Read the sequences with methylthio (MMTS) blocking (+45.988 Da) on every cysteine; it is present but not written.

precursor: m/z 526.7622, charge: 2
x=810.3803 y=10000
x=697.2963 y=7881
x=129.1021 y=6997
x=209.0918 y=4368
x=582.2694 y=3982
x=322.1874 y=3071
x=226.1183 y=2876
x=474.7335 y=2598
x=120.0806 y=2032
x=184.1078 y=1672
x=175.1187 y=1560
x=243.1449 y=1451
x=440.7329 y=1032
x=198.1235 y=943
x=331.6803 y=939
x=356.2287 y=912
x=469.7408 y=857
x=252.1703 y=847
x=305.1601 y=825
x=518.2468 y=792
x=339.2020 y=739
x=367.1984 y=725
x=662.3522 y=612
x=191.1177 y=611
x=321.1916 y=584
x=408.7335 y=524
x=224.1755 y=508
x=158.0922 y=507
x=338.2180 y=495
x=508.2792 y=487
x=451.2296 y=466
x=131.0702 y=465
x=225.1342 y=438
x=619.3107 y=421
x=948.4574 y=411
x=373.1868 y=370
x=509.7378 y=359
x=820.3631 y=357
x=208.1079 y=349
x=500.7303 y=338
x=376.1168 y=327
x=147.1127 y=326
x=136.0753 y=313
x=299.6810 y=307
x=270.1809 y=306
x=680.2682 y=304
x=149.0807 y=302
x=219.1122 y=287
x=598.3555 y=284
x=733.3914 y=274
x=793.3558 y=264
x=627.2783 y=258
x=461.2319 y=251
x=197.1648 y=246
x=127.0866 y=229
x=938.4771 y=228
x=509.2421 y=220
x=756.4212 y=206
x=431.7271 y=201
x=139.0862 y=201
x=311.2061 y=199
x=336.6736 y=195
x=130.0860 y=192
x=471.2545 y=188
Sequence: NKLDMEFR [0.99]
Formula: C45H73N13O14S | Calculated monoisotopic mass: 1051.5121 Da | Precursor error: -2.1 ppm | Explained intensity: 57% | Backbone bonds with an ion: 7 of 7 | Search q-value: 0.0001 | From protein: Uncharacterized protein (AXG93_399s1250, A0A176WL04) | Protein positions: 831-838 | Organism: Marchantia polymorpha | Observed mass: 1051.510 Da | Stretches of unproven order: none
Peak annotations:
x=810.3803 y=10000 = y6
x=697.2963 y=7881 = y5
x=129.1021 y=6997 = unassigned
x=209.0918 y=4368 = unassigned
x=582.2694 y=3982 = y4
x=322.1874 y=3071 = y2
x=226.1183 y=2876 = b2-NH3
x=474.7335 y=2598 = unassigned
x=120.0806 y=2032 = Imm-F
x=184.1078 y=1672 = unassigned
x=175.1187 y=1560 = y1
x=243.1449 y=1451 = b2
x=440.7329 y=1032 = unassigned
x=198.1235 y=943 = unassigned
x=331.6803 y=939 = unassigned
x=356.2287 y=912 = b3
x=469.7408 y=857 = y7(2+)
x=252.1703 y=847 = unassigned
x=305.1601 y=825 = y2-NH3
x=518.2468 y=792 = prec-NH3(2+)
x=339.2020 y=739 = b3-NH3
x=367.1984 y=725 = unassigned
x=662.3522 y=612 = unassigned
x=191.1177 y=611 = unassigned
x=321.1916 y=584 = unassigned
x=408.7335 y=524 = unassigned
x=224.1755 y=508 = unassigned
x=158.0922 y=507 = y1-NH3
x=338.2180 y=495 = b3-H2O
x=508.2792 y=487 = unassigned
x=451.2296 y=466 = y3
x=131.0702 y=465 = unassigned
x=225.1342 y=438 = b2-H2O
x=619.3107 y=421 = unassigned
x=948.4574 y=411 = unassigned
x=373.1868 y=370 = unassigned
x=509.7378 y=359 = unassigned
x=820.3631 y=357 = unassigned
x=208.1079 y=349 = unassigned
x=500.7303 y=338 = unassigned
x=376.1168 y=327 = internal-DME
x=147.1127 y=326 = unassigned
x=136.0753 y=313 = unassigned
x=299.6810 y=307 = unassigned
x=270.1809 y=306 = unassigned
x=680.2682 y=304 = y5-NH3
x=149.0807 y=302 = unassigned
x=219.1122 y=287 = unassigned
x=598.3555 y=284 = unassigned
x=733.3914 y=274 = unassigned
x=793.3558 y=264 = y6-NH3
x=627.2783 y=258 = unassigned
x=461.2319 y=251 = y7-NH3(2+)
x=197.1648 y=246 = unassigned
x=127.0866 y=229 = unassigned
x=938.4771 y=228 = y7
x=509.2421 y=220 = unassigned
x=756.4212 y=206 = unassigned
x=431.7271 y=201 = unassigned
x=139.0862 y=201 = unassigned
x=311.2061 y=199 = unassigned
x=336.6736 y=195 = unassigned
x=130.0860 y=192 = unassigned
x=471.2545 y=188 = b4

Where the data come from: The sample was taken from Marchantia polymorpha. The protein sample was treated with trypsin for digestion. Instrument = Orbitrap Exploris 480; fragmentation = HCD.